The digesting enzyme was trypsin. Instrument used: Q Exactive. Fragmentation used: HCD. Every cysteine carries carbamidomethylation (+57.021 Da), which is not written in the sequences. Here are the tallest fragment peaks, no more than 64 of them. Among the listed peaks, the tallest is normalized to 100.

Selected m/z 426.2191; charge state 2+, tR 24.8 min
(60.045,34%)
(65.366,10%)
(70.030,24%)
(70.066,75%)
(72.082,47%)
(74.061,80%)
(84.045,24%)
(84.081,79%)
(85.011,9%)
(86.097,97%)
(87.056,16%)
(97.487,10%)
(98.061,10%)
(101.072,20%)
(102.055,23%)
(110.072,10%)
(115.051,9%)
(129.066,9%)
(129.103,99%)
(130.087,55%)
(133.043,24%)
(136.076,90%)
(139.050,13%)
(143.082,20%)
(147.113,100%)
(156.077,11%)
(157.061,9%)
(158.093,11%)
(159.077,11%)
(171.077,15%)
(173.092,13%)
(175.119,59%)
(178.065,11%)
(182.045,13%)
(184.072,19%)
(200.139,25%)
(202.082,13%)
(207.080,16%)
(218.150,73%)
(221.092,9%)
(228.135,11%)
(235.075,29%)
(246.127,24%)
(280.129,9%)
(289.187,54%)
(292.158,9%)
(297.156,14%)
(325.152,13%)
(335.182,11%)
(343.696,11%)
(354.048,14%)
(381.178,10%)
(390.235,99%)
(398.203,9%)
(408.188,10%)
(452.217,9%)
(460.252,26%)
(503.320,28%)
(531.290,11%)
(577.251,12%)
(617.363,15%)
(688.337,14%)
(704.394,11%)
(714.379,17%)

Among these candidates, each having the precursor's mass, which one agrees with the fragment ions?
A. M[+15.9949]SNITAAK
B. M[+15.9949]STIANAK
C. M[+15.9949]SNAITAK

A.

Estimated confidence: very high, 99%
Matched peaks: y1 at 147.113, y2 at 218.150, y3 at 289.187, y4 at 390.235, y5 at 503.320, y6 at 617.363, y7 at 704.394, b2 at 235.075, y1-H2O at 129.103, y1-NH3 at 130.087, y2-H2O at 200.139, y7-H2O^2 at 343.696, b2-CH4SO at 171.077, b4-CH4SO at 398.203, a2 at 207.080, S immonium at 60.045, T immonium at 74.061, K-NH3 immonium at 84.081, L/I immonium at 86.097, N immonium at 87.056